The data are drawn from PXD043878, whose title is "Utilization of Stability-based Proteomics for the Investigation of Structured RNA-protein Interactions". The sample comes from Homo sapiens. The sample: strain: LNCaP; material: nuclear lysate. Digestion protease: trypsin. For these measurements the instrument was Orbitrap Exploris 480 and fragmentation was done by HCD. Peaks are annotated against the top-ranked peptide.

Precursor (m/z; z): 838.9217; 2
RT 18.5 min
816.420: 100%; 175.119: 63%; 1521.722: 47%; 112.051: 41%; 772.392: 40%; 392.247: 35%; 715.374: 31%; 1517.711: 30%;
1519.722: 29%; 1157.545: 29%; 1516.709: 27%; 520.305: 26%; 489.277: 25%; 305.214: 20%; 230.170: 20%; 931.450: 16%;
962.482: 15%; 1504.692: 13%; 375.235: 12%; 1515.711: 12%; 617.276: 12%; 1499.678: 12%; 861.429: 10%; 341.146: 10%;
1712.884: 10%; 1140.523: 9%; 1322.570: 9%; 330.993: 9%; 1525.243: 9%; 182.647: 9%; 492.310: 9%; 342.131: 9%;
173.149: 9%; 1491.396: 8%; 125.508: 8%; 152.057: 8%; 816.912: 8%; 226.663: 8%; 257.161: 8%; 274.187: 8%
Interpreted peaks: y7+ 816.420 | y1+ 175.119 | b1+ 392.247 | y6+ 715.374 | y10+ 1157.545 | b2+ 520.305 | y4+ 489.277 | intact tag 305.214 | y8+ 931.450 | b6+ 962.482 | y3+ 375.235 | b5+ 861.429 | int PEN 341.146 | y10-NH3+ 1140.523 | a2+ 492.310 | int PED 342.131 | y2-NH3+ 257.161 | y2+ 274.187
Plausible peptides:
#1 (+304.21)-SQPEDTPENTVR, 99%
Modifications: a TMTpro tag on the N-terminus
Formula: C63[13C]7H114N18[15N]2O27
Error: -2.9 ppm
Protein: Sickle tail protein homolog (KIAA1217, Q5T5P2)
Species: Homo sapiens